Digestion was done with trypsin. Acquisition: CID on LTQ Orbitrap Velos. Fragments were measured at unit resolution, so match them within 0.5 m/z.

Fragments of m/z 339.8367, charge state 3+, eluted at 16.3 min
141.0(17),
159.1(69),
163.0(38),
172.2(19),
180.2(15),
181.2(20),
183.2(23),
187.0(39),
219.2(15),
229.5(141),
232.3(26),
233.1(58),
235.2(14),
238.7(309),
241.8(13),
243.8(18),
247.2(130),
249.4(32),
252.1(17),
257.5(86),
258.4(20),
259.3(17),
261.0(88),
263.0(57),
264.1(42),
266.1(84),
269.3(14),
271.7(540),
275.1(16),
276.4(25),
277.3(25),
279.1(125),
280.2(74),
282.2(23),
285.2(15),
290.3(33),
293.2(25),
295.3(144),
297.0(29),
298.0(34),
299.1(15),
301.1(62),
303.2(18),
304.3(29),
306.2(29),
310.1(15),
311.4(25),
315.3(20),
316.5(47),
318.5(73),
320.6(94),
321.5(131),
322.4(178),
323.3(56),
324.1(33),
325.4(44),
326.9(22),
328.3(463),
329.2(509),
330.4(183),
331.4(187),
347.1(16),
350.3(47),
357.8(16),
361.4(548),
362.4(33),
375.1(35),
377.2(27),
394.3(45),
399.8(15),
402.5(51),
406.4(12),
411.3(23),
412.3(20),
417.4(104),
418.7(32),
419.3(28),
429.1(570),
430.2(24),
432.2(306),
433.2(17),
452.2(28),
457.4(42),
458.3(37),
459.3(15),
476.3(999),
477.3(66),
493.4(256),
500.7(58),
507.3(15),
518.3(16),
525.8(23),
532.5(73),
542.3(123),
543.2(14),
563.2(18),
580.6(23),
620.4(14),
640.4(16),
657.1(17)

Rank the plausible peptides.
{"NGEQLDVSR": "high"}

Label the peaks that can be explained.
476.3: y(4)
429.1: b(4)
361.4: y(3)
271.7: b(5)^2
329.2: b(6)^2
238.7: y(4)^2
295.3: y(5)^2
542.3: b(5)
477.3: y(4) isotope
301.1: b(3)
362.4: y(3) isotope
430.2: b(4) isotope
543.2: b(5) isotope

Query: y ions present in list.
y3, y4 and y5.